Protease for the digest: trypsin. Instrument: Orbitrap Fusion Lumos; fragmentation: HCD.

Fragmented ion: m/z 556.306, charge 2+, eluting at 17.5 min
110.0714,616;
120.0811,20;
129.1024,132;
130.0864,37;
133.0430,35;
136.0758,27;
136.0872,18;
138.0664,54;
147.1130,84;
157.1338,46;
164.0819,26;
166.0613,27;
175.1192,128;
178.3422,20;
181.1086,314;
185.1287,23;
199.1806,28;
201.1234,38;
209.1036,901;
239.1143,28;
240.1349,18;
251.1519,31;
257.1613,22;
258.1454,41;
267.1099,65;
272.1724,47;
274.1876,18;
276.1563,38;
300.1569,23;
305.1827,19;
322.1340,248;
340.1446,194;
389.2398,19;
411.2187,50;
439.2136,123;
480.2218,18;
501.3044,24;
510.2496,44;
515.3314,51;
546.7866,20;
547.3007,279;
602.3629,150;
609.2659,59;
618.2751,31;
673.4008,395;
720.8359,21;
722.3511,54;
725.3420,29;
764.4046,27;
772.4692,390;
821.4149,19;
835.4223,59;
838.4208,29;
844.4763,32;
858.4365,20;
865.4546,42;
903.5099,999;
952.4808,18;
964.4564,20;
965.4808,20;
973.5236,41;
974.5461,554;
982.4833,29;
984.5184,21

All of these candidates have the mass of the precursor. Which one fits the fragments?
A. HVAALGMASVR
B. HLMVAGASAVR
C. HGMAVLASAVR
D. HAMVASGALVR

Select D (HAMVASGALVR). The number of matched b and y ions is 4 for A, 5 for B, 4 for C and 14 for D.

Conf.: 0.99
Ions assigned:
mz,ion
110.0714,immonium H
157.1338,internal-AL-CO
175.1192,y1
181.1086,a2
185.1287,internal-AL
209.1036,b2
240.1349,internal-VAS-H2O
257.1613,y2-NH3
258.1454,internal-VAS
274.1876,y2
322.1340,b3-H2O
340.1446,b3
411.2187,a4
439.2136,b4
510.2496,b5
515.3314,y5
547.3007,p-H2O(2+)
602.3629,y6
673.4008,y7
725.3420,b8
772.4692,y8
838.4208,b9
903.5099,y9
974.5461,y10